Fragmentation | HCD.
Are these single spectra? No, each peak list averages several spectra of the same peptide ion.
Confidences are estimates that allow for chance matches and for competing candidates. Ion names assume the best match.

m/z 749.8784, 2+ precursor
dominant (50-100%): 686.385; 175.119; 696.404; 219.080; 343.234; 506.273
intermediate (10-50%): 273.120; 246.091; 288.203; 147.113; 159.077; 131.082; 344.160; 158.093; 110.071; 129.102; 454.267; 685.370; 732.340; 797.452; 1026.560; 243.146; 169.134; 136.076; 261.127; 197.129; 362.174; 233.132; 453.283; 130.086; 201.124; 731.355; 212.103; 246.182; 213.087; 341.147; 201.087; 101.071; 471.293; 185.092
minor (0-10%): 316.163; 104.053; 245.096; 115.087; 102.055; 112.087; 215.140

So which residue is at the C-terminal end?
K, that is, lysine.

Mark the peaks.
147.113 y1
246.182 y2
343.234 y3
471.293 y4
696.404 y6
797.452 y7
1026.560 y9
159.077 b2
273.120 b3
344.160 b4
129.102 y1-H2O
130.086 y1-NH3
453.283 y4-H2O
454.267 y4-NH3
131.082 a2
316.163 a4
101.071 imm(Q)
102.055 imm(E)

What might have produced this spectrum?
SANAETQTPQQPVK, firm

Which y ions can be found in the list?
y1, y2, y3, y4, y6, y7 and y9.

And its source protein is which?
Multidrug export protein EmrA (emrA, P27303), residues 2 to 15.